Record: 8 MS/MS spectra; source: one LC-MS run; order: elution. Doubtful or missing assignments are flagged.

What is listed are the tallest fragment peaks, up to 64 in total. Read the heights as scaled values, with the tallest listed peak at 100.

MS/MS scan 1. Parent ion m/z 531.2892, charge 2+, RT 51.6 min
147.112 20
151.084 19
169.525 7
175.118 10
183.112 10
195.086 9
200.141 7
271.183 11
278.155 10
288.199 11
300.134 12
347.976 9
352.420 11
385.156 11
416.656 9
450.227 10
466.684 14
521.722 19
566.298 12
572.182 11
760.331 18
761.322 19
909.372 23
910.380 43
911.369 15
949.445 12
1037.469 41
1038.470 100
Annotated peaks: no assignments
Sequences that fit: no confident match

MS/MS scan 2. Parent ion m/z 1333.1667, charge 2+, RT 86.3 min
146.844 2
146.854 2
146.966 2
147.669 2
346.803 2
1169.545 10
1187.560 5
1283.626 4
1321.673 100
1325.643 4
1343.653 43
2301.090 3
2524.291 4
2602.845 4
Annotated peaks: no assignments
Sequences that fit: no reliable match

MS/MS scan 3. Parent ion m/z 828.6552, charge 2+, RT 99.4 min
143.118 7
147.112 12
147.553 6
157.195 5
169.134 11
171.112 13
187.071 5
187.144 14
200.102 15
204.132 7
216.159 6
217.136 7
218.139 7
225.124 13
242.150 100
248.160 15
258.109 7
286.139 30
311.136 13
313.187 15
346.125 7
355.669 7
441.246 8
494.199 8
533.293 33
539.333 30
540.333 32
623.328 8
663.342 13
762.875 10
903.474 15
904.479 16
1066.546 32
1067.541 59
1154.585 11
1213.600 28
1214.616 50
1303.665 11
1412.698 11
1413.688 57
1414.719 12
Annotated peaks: no assignments
Sequences that fit: unknown

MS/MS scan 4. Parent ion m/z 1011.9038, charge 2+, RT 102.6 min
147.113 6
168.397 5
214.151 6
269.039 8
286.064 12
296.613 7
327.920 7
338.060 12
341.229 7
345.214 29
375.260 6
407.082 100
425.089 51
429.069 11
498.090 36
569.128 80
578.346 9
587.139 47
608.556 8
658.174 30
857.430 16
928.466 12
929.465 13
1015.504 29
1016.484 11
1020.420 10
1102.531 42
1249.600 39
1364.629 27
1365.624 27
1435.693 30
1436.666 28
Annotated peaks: no assignments
Sequences that fit: unknown

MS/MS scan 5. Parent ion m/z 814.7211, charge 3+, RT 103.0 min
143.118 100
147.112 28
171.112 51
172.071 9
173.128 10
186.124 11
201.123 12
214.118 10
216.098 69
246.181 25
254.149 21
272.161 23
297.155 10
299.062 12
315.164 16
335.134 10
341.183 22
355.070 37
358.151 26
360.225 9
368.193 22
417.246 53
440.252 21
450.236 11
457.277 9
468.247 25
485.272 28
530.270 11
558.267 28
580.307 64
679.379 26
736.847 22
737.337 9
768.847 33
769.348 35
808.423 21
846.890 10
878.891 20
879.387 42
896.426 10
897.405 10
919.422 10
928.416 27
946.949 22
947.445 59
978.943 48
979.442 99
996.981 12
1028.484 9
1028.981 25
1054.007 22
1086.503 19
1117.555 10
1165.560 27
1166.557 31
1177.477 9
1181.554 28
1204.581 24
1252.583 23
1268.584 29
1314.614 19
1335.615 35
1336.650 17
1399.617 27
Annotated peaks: no assignments
Sequences that fit: not identified

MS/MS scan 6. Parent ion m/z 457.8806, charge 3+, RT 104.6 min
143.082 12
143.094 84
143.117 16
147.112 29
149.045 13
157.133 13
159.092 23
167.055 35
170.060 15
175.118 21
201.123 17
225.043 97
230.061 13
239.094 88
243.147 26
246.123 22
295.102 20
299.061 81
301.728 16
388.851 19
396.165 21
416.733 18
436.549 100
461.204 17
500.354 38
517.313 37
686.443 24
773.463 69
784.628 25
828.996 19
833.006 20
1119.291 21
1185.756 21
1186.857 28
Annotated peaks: no assignments
Sequences that fit: not identified

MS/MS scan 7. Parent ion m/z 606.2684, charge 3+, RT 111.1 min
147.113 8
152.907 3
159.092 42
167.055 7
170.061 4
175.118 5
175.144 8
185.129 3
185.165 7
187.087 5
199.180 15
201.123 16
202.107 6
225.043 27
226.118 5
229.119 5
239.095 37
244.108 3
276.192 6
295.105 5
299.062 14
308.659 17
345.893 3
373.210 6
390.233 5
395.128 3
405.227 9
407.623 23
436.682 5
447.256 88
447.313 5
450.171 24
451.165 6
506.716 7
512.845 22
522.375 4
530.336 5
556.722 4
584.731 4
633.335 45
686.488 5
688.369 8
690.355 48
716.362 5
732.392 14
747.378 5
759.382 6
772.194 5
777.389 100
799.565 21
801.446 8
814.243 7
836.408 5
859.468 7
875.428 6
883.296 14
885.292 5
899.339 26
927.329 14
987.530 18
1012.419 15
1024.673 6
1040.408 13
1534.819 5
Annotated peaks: no assignments
Sequences that fit: no confident match

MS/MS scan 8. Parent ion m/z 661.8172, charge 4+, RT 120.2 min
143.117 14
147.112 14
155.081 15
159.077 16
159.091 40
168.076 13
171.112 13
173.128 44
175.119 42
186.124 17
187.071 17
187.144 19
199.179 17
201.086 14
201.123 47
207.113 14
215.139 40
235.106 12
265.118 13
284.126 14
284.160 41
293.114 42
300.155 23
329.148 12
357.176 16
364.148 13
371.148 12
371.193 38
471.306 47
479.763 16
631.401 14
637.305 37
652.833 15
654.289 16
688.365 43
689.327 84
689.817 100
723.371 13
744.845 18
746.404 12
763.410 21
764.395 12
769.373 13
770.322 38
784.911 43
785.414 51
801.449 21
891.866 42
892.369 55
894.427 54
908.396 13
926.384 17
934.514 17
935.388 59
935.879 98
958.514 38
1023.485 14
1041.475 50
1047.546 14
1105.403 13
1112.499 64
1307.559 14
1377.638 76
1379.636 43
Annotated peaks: no assignments
Sequences that fit: unidentified

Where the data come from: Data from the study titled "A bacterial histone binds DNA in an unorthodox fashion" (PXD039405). Experimental condition: organism: Bdellovibrio bacteriovorus; material: cells; extract: whole cell extract; method: Q Exactive, HCD, 120 min gradient. The enzyme used for digestion was trypsin. Peptide fragmentation: HCD.